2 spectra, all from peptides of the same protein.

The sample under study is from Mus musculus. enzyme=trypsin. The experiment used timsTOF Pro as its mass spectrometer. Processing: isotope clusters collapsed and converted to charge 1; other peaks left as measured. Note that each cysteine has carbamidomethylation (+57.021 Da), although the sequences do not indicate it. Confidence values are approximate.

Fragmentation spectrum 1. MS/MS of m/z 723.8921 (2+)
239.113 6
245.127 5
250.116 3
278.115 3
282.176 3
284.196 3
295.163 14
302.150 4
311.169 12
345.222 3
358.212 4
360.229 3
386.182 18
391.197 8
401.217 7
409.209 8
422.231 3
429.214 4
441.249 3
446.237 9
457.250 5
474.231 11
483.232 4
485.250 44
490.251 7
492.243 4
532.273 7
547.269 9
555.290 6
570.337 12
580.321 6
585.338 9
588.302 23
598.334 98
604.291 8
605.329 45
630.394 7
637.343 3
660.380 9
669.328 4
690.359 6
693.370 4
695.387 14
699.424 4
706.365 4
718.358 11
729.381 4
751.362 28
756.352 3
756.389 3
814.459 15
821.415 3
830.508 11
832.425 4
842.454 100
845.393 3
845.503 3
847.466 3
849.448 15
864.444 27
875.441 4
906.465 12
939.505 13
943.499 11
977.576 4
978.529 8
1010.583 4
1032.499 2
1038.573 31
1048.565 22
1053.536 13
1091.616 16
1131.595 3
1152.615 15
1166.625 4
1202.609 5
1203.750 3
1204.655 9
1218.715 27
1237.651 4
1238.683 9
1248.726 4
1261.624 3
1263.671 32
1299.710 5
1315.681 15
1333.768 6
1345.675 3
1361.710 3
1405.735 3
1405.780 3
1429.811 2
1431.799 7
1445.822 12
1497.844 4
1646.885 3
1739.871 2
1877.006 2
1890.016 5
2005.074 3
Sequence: THFVLPFPVNYI
Posterior probability: 0.99
Ion assignments: {"295.16": "y2", "409.21": "y3", "605.33": "y5", "849.45": "y7", "239.11": "b2", "386.18": "b3", "485.25": "b4", "598.33": "b5", "695.39": "b6", "842.45": "b7", "939.51": "b8", "1038.57": "b9", "1152.62": "b10", "1315.68": "b11", "391.20": "y3-H2O", "588.30": "y5-NH3", "832.43": "y7-NH3", "580.32": "b5-H2O", "570.34": "a5", "814.46": "a7", "1010.58": "a9", "245.13": "int(PF)", "250.12": "int(NY-CO)", "278.12": "int(NY)", "311.17": "int(PVN)", "358.21": "int(LPF)", "360.23": "int(FVL)", "441.25": "int(PFPV)", "474.23": "int(PVNY)", "555.29": "int(PFPVN)", "718.36": "int(PFPVNY)"}

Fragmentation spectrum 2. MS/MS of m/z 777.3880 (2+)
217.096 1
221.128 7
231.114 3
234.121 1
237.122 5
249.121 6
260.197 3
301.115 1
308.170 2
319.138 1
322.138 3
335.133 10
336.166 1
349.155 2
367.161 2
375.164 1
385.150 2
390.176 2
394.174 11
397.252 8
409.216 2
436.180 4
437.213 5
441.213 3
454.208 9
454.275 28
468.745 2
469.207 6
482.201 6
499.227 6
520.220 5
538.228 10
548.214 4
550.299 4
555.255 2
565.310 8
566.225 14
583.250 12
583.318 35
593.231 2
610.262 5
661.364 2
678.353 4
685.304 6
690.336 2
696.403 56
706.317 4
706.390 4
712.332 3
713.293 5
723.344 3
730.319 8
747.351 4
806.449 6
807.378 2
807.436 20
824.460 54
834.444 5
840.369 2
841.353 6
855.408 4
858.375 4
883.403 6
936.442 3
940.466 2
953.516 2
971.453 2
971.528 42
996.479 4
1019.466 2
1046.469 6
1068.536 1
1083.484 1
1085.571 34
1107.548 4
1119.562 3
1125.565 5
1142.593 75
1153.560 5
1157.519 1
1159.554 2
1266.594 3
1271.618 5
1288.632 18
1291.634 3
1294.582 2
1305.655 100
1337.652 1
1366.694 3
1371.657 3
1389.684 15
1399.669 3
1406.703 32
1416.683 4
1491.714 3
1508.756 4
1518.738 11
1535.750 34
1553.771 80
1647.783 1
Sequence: FTYGNFQLEGHLK
Posterior probability: 0.99
Ion assignments: {"260.20": "y2", "397.25": "y3", "454.28": "y4", "583.32": "y5", "696.40": "y6", "824.46": "y7", "971.53": "y8", "1085.57": "y9", "1142.59": "y10", "1305.66": "y11", "1406.70": "y12", "249.12": "b2", "469.21": "b4", "583.25": "b5", "730.32": "b6", "858.38": "b7", "971.45": "b8", "1157.52": "b10", "1294.58": "b11", "565.31": "y5-H2O", "806.45": "y7-H2O", "807.44": "y7-NH3", "953.52": "y8-H2O", "1068.54": "y9-NH3", "1125.57": "y10-NH3", "1288.63": "y11-NH3", "231.11": "b2-H2O", "394.17": "b3-H2O", "566.23": "b5-NH3", "713.29": "b6-NH3", "840.37": "b7-H2O", "841.35": "b7-NH3", "1083.48": "b9-NH3", "221.13": "a2", "441.21": "a4", "555.26": "a5", "1266.59": "a11", "1553.77": "parent", "308.17": "int(GHL)", "319.14": "int(GNF)", "322.14": "int(TYG)", "335.13": "int(YGN)", "390.18": "int(NFQ)", "436.18": "int(TYGN)", "437.21": "int(LEGH)", "482.20": "int(YGNF)"}

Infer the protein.
Presequence protease, mitochondrial (Pitrm1, Q8K411).

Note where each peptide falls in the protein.
FTYGNFQLEGHLK (266-278), THFVLPFPVNYI (854-865).

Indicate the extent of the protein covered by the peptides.
2% coverage, from 25 of 1036 residues.